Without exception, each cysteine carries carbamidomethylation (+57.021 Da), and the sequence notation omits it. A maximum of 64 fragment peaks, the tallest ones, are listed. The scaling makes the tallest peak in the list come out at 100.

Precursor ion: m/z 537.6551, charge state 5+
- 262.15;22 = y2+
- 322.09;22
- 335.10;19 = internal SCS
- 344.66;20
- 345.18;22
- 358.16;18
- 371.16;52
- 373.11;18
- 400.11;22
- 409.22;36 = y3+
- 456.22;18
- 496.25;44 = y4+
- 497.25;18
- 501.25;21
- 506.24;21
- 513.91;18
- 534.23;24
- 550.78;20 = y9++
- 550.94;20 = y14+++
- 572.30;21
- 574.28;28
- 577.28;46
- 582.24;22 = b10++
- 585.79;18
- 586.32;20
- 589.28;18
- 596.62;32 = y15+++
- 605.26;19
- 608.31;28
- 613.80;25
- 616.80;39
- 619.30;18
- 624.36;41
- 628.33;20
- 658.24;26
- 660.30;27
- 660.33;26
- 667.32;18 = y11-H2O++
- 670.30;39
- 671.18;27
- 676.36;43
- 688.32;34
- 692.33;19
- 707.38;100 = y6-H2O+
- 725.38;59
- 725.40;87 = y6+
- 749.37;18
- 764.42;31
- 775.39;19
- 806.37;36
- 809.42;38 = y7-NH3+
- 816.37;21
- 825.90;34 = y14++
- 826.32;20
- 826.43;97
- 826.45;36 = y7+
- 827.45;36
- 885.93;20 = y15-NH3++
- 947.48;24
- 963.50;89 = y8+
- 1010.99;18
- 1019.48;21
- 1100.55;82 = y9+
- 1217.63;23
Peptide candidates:
#1 NSYSCSVVHEGLHNHHTTKSFSR | 0.90
Mods: only the fixed ones; Bond coverage: 10 of 22

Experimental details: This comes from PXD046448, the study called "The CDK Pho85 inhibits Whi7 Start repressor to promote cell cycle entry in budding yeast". The sample comes from Saccharomyces cerevisiae. Anti-HA immunoprecipitation of Whi7-HA, SP3 cleanup, trypsin digestion, TiO2 phosphopeptide enrichment, Evosep One LC, timsTOF Flex ddaPASEF positive mode. Conditions of this sample: genotype: wild type. Digestion was done with trypsin.